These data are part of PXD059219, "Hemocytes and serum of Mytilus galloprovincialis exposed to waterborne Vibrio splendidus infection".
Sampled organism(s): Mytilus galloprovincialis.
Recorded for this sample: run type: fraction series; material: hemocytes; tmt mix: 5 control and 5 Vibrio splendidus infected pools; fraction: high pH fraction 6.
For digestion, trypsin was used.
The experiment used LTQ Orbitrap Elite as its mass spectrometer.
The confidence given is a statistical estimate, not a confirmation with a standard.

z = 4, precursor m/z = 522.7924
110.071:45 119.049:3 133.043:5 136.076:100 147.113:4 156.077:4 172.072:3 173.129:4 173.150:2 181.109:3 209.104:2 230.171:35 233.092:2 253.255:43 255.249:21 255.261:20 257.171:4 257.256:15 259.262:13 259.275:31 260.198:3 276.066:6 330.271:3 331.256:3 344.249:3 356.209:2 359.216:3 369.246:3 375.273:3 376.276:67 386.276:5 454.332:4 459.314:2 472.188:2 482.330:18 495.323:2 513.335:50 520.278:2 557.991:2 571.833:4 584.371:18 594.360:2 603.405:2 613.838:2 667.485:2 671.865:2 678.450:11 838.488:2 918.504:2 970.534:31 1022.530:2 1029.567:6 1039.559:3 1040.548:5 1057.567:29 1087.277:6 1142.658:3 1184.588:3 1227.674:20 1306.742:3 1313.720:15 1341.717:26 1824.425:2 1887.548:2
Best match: (+229.16)-RIPVC(+57.02)DSIGNYAHK(+229.16) - almost certain
Modified residues: a TMT 6/10/11-plex tag on the N-terminus, carbamidomethylation on C5 and a TMT 6/10/11-plex tag on K14; Chemical formula: C86[13C]8H152N24[15N]2O25S; Calculated monoisotopic mass: 2087.1352 Da; Precursor error: +2.5 ppm; Intensity explained: 69%; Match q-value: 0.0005; Measured neutral mass: 2087.140 Da; Residues whose order the peaks leave open: I2-D6
Assignments: [(110.071, "immonium H"), (133.043, "immonium C(cam)"), (136.076, "immonium Y"), (172.072, "internal GN"), (181.109, "internal AH-CO"), (209.104, "internal AH"), (230.171, "cleaved tag"), (257.171, "y_2++"), (276.066, "internal C(+57.02)D"), (376.276, "y_1"), (386.276, "b_1"), (472.188, "internal PVC(+57.02)D"), (482.330, "b_2-NH3"), (495.323, "y_2-H2O"), (513.335, "y_2"), (520.278, "b_7-H2O++"), (584.371, "y_3"), (678.450, "b_4-NH3"), (838.488, "b_5-NH3"), (918.504, "y_6"), (970.534, "b_6"), (1029.567, "a_7"), (1039.559, "b_7-H2O"), (1040.548, "b_7-NH3"), (1057.567, "b_7"), (1227.674, "b_9"), (1313.720, "a_10"), (1341.717, "b_10")]